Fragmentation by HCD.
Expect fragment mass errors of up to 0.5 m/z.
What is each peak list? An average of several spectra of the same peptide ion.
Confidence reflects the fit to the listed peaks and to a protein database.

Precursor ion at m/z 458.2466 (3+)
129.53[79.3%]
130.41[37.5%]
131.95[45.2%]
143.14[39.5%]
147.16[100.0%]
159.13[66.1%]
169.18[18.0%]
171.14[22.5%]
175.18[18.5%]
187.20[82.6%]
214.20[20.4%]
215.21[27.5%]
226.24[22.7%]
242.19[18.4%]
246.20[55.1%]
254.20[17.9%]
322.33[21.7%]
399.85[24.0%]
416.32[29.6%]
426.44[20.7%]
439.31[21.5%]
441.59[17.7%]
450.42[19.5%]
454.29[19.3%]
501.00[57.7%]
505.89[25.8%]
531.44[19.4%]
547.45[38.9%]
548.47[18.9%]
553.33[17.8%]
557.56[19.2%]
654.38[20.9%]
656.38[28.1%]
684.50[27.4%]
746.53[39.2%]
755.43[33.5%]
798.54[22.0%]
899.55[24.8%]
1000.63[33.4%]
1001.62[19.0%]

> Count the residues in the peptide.
13 amino acid residues.

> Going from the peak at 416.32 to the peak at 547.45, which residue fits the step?
gap=131.13; residue=methionine (M); residue mass=131.04

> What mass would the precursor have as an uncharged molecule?
Using (m/z − 1.00728) × 3, the mass is 1371.718 Da.

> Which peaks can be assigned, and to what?
y1	147.16
b2	159.13
b4²⁺	187.20
b3-H2O	242.19
y2	246.20
y7²⁺	399.85
y4	416.32
y8²⁺	450.42
y9²⁺	501.00
b10-H2O²⁺	505.89
y5	547.45
y5+i	548.47
y10²⁺	557.56
y6	684.50
y7	798.54
y8	899.55
y9	1000.63
y9+i	1001.62

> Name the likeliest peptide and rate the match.
TGTLTTNHMAVVK
Reliability: 99%

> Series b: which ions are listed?
b2 and b4.